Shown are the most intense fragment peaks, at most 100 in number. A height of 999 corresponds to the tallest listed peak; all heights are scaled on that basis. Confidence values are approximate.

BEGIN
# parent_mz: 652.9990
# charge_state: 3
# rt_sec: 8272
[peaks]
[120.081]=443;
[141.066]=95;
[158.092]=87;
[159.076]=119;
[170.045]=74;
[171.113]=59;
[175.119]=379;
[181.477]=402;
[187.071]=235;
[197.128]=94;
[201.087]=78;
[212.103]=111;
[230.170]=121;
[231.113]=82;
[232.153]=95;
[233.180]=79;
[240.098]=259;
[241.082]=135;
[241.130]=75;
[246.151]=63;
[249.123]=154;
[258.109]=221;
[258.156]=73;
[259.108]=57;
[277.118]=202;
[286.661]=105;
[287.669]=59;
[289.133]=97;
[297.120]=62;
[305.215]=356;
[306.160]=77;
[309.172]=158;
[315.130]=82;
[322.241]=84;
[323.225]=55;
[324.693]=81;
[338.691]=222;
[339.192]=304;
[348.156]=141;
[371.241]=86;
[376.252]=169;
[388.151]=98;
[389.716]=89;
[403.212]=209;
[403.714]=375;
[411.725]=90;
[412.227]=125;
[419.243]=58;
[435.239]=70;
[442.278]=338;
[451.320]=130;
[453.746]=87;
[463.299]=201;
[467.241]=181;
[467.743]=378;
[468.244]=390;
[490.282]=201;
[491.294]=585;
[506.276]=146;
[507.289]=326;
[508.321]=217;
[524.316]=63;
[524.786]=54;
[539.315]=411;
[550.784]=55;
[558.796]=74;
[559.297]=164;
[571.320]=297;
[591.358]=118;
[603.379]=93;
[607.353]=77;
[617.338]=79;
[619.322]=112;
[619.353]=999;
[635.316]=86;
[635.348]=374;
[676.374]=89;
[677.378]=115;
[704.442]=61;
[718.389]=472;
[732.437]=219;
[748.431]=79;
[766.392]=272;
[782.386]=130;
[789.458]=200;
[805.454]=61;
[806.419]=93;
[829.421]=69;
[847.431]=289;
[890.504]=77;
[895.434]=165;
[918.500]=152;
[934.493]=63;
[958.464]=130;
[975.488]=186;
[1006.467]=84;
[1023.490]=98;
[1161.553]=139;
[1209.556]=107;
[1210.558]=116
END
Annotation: 175.119 = y1 +R; 306.160 = y2 +M; 419.243 = y3 +L; 490.282 = y4 +A; 619.322 = y5 +E; 766.392 = y6 +F; 895.434 = y7 +E; 1023.490 = y8 +Q; 1209.556 = y10 +GE; 507.289 = b1 +[TMTpro]-W[Oxidation]; 635.348 = b2 +Q; 748.431 = b3 +I; 805.454 = b4 +G; 934.493 = b5 +E; 158.092 = y1-NH3; 289.133 = y2-NH3; 1006.467 = y8-NH3; 617.338 = b2-H2O; 607.353 = a2; 120.081 = imm. F; 305.215 = whole tag; 1210.558 = y10 isotope
Ranked matches: {"[TMTpro]-W[Oxidation]QIGEQEFEALMR": 0.99}
Formula: C81[13C]7H134N20[15N]2O26S; Intensity explained: 22%; Cleavages seen: 12 of 12; Measured neutral mass: 1955.975 Da; Order taken from the database: none

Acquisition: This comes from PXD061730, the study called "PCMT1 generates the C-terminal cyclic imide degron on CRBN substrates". Organisms in this study: Homo sapiens and Mus musculus. Sample conditions: run type: fraction series; material: hippocampus; tmt channels: wild type and Crbn knockout mice (4 each); fraction: 10. Proteolysis was carried out with trypsin. MS instrument: Orbitrap Eclipse | fragmentation: HCD.